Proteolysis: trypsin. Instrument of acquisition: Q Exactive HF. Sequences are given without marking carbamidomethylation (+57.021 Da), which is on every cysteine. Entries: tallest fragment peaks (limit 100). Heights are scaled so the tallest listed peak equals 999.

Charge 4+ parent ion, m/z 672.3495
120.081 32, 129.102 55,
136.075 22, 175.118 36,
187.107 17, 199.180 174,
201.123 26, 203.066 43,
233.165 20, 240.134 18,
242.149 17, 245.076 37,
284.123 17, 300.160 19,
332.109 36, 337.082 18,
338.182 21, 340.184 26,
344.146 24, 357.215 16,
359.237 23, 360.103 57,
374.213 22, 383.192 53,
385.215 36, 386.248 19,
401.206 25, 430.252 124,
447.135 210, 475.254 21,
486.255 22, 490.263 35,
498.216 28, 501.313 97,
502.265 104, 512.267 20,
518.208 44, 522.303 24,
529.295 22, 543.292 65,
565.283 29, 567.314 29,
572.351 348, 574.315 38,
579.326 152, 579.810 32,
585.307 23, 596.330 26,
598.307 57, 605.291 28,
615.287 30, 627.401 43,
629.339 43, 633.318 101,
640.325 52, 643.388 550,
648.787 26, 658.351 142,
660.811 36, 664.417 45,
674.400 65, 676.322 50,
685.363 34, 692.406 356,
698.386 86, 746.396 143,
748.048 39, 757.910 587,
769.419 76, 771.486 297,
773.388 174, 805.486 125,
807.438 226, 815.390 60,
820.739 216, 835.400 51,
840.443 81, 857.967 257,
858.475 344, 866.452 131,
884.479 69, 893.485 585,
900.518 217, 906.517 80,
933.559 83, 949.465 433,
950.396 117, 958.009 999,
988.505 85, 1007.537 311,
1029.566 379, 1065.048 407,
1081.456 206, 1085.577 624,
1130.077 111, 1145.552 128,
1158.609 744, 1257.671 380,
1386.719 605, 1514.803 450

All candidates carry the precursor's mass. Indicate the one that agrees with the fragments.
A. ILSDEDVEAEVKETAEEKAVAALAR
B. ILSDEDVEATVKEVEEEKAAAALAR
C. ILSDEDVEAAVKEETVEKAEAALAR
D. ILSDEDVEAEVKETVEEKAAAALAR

Best fit: B
Matched ions (b and y): 11 for A, 23 for B, 11 for C and 16 for D.

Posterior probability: 0.99
Identified fragments: 175.12 -> y1; 199.18 -> a2; 201.12 -> int(LS); 203.07 -> int(SD); 245.08 -> int(DE); 332.11 -> int(SDE); 344.15 -> int(EDV); 357.22 -> int(VKE); 359.24 -> y3; 360.10 -> int(DED); 386.25 -> y8++; 447.14 -> int(SDED); 486.26 -> int(KEVE); 501.31 -> y5; 572.35 -> y6; 579.81 -> y11++; 629.34 -> y12++; 643.39 -> y7; 757.91 -> y14++; 771.49 -> y8; 807.44 -> y15++; 820.74 -> y23+++; 857.97 -> y16++; 858.48 -> y16++ isotope; 884.48 -> y17-H2O++; 893.49 -> y17++; 900.52 -> y9; 958.01 -> y18++; 1007.54 -> y19++; 1029.57 -> y10; 1065.05 -> y20++; 1158.61 -> y11; 1257.67 -> y12; 1386.72 -> y13; 1514.80 -> y14